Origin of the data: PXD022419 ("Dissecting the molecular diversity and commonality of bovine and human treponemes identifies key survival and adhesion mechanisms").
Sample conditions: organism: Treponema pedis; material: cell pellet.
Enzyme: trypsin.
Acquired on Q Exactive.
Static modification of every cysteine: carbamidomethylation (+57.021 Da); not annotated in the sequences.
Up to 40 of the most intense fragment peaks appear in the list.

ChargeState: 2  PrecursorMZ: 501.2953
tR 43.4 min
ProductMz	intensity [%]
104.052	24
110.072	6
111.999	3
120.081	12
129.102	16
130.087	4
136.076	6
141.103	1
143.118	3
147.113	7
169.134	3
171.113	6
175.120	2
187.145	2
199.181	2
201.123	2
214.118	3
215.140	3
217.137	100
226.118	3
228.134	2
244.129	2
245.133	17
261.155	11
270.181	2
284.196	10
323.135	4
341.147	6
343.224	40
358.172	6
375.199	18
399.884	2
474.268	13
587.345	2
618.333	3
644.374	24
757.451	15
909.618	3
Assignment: MLIGLVNNK (firm, 99%)
PTMs: none; Chemical formula: C44H80N12O12S; Bonds covered: 7 of 8; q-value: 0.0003; Protein: ATP-dependent 6-phosphofructokinase (pfk, S6A5C1); Precursor neutral mass: 1000.576 Da
Peak assignments:
104.052 → immonium M
129.102 → y1-H2O
130.087 → y1-NH3
143.118 → int. IG-CO
147.113 → y1
171.113 → int. IG
214.118 → int. VN
217.137 → a2
244.129 → y2-NH3
245.133 → b2
261.155 → y2
270.181 → int. GLV
284.196 → int. LIG
358.172 → y3-NH3
375.199 → y3
474.268 → y4
587.345 → y5
644.374 → y6
757.451 → y7